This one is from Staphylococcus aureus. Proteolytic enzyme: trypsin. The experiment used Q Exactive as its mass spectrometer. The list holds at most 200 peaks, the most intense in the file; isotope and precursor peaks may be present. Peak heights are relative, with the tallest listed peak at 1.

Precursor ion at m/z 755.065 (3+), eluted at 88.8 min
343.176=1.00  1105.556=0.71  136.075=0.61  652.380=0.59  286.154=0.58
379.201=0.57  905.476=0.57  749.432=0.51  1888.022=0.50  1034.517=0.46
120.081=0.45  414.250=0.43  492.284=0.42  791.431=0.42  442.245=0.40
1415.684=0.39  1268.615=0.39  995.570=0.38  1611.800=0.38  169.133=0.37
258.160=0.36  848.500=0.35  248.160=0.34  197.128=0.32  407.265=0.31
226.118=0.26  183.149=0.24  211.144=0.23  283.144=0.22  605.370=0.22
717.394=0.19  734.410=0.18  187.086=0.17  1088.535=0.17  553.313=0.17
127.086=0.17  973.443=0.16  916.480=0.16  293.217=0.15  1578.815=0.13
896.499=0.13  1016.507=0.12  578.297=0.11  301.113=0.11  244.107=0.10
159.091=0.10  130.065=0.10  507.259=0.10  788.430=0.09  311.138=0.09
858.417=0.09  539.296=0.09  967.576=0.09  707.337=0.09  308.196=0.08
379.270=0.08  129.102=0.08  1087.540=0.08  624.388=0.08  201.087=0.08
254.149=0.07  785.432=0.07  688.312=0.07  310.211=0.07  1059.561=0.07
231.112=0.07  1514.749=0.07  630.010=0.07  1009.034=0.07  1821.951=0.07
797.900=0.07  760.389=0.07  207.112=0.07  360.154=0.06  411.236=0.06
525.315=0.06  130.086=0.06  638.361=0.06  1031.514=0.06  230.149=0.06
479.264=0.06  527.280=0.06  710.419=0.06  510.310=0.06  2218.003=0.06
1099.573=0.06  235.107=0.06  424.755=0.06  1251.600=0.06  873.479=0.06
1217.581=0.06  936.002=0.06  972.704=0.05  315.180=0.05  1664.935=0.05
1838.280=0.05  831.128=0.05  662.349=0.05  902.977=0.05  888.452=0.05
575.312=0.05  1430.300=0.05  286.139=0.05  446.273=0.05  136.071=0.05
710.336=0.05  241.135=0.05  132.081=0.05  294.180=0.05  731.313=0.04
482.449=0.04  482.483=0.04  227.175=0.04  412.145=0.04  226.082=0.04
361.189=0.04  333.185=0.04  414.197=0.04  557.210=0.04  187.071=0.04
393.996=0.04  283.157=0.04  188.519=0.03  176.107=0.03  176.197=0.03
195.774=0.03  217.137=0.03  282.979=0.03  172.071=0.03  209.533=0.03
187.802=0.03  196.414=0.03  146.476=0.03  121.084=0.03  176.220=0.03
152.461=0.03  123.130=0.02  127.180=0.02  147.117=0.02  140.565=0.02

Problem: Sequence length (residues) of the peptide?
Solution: It has 20 residues.

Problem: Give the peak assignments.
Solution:
248.160  y(2)
379.201  y(3)
492.284  y(4)
605.370  y(5)
734.410  y(6)
791.431  y(7)
905.476  y(8)
1034.517  y(9)
1105.556  y(10)
1268.615  y(11)
1415.684  y(12)
1514.749  y(13)
1611.800  y(14)
1821.951  y(16)
286.154  b(2)
343.176  b(3)
442.245  b(4)
539.296  b(5)
652.380  b(6)
749.432  b(7)
848.500  b(8)
995.570  b(9)
129.102  y(1)-H2O
130.086  y(1)-NH3
230.149  y(2)-H2O
361.189  y(3)-H2O
294.180  y(5)-H2O++
888.452  y(8)-NH3
1016.507  y(9)-H2O
1087.540  y(10)-H2O
1088.535  y(10)-NH3
1251.600  y(11)-NH3
797.900  y(14)-NH3++
258.160  a(2)
315.180  a(3)
414.250  a(4)
624.388  a(6)
967.576  a(9)
169.133  internal-VP-CO
172.071  internal-NG
183.149  internal-PL-CO
187.071  internal-GE
197.128  internal-VP
201.087  internal-AE
207.112  internal-YA-CO
211.144  internal-PL
227.175  internal-II
235.107  internal-YA
244.107  internal-WG
254.149  internal-GVP
283.144  internal-FY-CO
301.113  internal-ENG
308.196  internal-PLP
310.211  internal-VPL
311.138  internal-FY
407.265  internal-VPLP
414.197  internal-NGEI
507.259  internal-PVFY
578.297  internal-PVFYA
707.337  internal-PVFYAE
717.394  internal-PLPVFY
120.081  imm(F)
136.075  imm(Y)
159.091  imm(W)
121.084  imm(F) M+1

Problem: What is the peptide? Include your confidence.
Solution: VWGVPLPVFYAENGEIIMTK
Confidence: 99%

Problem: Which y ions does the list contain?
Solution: y2, y3, y4, y5, y6, y7, y8, y9, y10, y11, y12, y13, y14 and y16.

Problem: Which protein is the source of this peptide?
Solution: Isoleucine--tRNA ligase (ileS, P41972), residues 458 to 477 (other genes whose proteins hold it: 2).

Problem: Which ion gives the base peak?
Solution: The peak at m/z 343.176 belongs to b(3), i.e. the first 3 residues (VWG), charge 1+.